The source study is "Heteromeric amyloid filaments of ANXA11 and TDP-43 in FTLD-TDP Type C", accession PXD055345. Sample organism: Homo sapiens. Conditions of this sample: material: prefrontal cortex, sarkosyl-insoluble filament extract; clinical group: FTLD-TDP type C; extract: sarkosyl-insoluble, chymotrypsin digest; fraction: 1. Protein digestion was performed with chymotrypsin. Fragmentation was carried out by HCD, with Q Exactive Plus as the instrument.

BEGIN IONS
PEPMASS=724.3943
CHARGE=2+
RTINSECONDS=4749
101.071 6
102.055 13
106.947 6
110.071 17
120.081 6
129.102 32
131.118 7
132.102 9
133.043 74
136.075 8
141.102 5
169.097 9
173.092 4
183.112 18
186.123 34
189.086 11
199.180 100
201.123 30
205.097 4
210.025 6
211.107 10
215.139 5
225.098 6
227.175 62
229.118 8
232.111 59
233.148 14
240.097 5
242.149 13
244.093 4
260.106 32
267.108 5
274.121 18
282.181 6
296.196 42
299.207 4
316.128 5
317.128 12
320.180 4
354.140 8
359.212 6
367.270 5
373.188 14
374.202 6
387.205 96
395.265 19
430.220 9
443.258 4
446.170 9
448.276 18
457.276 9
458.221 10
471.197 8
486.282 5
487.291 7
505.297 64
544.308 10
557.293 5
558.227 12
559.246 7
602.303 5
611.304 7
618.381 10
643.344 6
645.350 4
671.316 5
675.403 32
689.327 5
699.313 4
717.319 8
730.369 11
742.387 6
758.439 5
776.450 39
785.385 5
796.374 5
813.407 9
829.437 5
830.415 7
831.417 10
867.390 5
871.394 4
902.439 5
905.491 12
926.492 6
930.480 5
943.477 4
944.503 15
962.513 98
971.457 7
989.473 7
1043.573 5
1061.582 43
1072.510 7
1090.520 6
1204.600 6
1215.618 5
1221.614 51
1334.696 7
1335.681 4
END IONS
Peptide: ILC[Carbamidomethyl]VGETGLGKSTL
Confidence: 50%
Alternative assignments: ILC[Carbamidomethyl]VGETGIGKSTL (50%)
Mass alone cannot separate the I and L versions.
Fragment ions (top candidate): 132.102 y1, 233.148 y2, 320.180 y3, 448.276 y4, 505.297 y5, 618.381 y6, 675.403 y7, 776.450 y8, 905.491 y9, 962.513 y10, 1061.582 y11, 1221.614 y12, 611.304 y12^2, 1334.696 y13, 227.175 b2, 387.205 b3, 215.139 y2-18, 487.291 y5-18, 758.439 y8-18, 944.503 y10-18, 1043.573 y11-18, 602.303 y12-18^2, 199.180 a2, 359.212 a3, 186.123 GK internal, 189.086 ST internal, 232.111 C[Carbamidomethyl]V-28 internal, 260.106 C[Carbamidomethyl]V internal, 274.121 LC[Carbamidomethyl] internal, 299.207 LGK internal, 317.128 C[Carbamidomethyl]VG internal, 373.188 LC[Carbamidomethyl]V internal, 374.202 GKST internal, 446.170 C[Carbamidomethyl]VGE internal, 102.055 imm. E, 133.043 imm. C(cam)